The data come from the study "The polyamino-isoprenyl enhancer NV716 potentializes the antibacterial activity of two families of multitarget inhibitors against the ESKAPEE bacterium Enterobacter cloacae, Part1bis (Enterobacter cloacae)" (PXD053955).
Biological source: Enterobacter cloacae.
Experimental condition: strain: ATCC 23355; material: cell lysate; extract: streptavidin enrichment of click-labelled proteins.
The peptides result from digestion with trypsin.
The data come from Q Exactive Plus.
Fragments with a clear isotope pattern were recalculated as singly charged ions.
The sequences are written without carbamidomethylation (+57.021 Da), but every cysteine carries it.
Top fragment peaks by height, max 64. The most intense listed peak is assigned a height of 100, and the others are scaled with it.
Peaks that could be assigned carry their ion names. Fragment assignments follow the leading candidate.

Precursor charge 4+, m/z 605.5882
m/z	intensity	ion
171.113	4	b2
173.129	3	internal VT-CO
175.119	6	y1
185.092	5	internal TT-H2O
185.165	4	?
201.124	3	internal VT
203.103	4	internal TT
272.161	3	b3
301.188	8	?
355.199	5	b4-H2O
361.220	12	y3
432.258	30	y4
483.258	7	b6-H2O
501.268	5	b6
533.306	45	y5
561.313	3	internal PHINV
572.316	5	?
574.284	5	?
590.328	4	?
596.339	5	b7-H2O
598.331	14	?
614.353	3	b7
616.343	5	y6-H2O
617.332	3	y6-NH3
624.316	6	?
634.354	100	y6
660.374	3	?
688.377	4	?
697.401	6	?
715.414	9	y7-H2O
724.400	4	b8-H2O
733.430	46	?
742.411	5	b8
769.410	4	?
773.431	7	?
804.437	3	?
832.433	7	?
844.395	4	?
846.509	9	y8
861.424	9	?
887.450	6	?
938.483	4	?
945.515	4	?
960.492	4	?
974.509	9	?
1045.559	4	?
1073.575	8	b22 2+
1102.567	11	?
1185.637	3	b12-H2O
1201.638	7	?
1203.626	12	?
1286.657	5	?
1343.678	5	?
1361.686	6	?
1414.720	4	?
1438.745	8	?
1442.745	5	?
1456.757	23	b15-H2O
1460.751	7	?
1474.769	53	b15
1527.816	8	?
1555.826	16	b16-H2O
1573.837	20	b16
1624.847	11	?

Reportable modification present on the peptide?
Nope.

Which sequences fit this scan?
IGTTGAIQPHINVGDVLVTTASVR
Confidence: 0.99

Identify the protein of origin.
Uridine phosphorylase (udp, A0A0P8J701), residues 92 to 115; it is shared, with other genes numbering 1.